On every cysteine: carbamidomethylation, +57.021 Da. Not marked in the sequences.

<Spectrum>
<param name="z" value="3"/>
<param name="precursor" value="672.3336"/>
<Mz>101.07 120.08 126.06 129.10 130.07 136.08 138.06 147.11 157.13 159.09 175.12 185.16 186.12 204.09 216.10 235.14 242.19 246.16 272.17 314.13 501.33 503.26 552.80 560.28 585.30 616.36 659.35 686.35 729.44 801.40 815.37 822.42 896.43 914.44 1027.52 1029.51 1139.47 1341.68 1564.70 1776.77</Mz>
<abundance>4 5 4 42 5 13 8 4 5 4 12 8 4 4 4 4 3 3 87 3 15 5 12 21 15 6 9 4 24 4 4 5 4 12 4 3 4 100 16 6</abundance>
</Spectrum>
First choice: VLDGHSGTFISTNTPTDPR
P(correct): 90%
Theoretical neutral mass: 2013.9756 Da
Intensity explained: 31%
Bond coverage: 6 of 18
Source protein: Clathrin heavy chain (Tb10.70.0830, Q38B01)
Protein positions: 197-215
Order taken from the database: V1-F9, S11-N13, P15-D17
Ions assigned: 120.08 [imm(F)], 175.12 [y1], 185.16 [a2], 272.17 [y2], 314.13 [internal PTD], 585.30 [y5], 686.35 [y6], 896.43 [b9-H2O], 914.44 [b9], 1027.52 [b10]

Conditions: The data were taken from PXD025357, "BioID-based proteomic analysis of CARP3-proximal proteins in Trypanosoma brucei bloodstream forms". Biological source: Trypanosoma brucei. Peptides were generated by digestion with trypsin. Data were collected on Q Exactive. Processing: isotope clusters collapsed and converted to charge 1; other peaks left as measured.